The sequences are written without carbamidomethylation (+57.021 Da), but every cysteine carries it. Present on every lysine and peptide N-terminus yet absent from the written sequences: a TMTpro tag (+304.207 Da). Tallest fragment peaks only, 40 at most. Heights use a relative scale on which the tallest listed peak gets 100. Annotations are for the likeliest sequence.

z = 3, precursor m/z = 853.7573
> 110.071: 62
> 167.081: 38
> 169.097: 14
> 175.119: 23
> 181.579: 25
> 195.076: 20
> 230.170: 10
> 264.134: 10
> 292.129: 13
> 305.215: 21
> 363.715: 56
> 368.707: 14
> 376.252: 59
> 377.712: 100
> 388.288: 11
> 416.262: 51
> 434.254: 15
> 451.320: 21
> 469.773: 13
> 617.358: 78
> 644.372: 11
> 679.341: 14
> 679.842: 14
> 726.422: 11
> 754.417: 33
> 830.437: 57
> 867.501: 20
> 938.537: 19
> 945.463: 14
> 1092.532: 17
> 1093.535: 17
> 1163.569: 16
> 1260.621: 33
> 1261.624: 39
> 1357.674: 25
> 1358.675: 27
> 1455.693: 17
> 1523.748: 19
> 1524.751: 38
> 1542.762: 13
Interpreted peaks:
110.071	Imm-H
169.097	int(AP)
175.119	y1+
305.215	cleaved tag
368.707	b5-H2O++
376.252	b1+
377.712	b5++
416.262	y3+
434.254	b6++
469.773	b7++
617.358	b4+
644.372	y5+
679.341	y12++
679.842	y12++ 13C
726.422	a5+
754.417	b5+
830.437	y7+
867.501	b6+
938.537	b7+
945.463	y8+
1092.532	y9+
1093.535	y9+ 13C
1163.569	y10+
1260.621	y11+
1261.624	y11+ 13C
1357.674	y12+
1358.675	y12+ 13C
1523.748	y14-H3PO4+
Proposed peptide: APSGHLAPS(+79.97)PPAFDGELDLQR, probability 99%
Modified residues: phosphorylation on S9
Precursor mass error: +0.4 ppm
Matched intensity: 75%
Bonds covered: 14 of 20
Observed mass: 2558.250 Da
Residues whose order the peaks leave open: P2-G4, P8-S9, G15-E16, L17-D18, L19-Q20

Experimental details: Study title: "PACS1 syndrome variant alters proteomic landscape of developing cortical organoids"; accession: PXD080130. Sample organism: Homo sapiens. Sample details: material: cortical organoids. The peptides come from proteins digested with trypsin. Recorded with HCD fragmentation (instrument: Orbitrap Fusion Lumos).